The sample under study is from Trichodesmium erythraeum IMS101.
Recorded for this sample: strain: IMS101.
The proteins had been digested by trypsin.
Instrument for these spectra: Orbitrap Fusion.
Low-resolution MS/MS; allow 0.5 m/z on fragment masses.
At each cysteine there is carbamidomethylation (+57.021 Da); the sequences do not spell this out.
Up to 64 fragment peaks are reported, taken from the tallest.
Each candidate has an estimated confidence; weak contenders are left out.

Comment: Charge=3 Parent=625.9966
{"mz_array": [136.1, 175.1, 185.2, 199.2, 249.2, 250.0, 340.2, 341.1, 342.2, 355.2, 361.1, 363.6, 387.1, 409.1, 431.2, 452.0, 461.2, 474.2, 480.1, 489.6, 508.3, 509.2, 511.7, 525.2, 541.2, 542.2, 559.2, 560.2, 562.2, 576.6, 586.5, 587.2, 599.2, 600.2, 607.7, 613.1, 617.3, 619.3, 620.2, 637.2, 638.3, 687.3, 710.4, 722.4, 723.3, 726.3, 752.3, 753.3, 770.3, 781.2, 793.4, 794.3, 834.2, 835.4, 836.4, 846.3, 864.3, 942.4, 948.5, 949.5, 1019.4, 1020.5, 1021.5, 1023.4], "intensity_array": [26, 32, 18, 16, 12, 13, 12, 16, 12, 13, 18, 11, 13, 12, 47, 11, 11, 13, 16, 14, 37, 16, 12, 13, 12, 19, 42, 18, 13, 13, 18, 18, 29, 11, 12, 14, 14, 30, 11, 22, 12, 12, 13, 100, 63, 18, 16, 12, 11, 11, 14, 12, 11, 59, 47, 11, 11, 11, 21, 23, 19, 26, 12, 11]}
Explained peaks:
175.1: y1 +R
431.2: y4 +GQA
559.2: y5 +Q
722.4: y6 +Y
835.4: y7 +I
948.5: y8 +I
752.3: b13(2+)
541.2: y5-H2O
542.2: y5-NH3
387.1: b3-H2O
599.2: b5-NH3
726.3: b6-H2O
474.2: a4
136.1: Y immonium
560.2: y5 13C
600.2: b5-NH3 13C
Assignment: EKM(ox)PNQIAIIYQGQAR
Assignment confidence: near certain
Other contenders: n/a
Modified residues: oxidation on M3
Chemical formula: C81H134N24O25S
Share of listed intensity explained: 38%
Backbone bonds with an ion: 7 of 15
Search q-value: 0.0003
Residues the ladder does not order: E1-A8, Q14-A15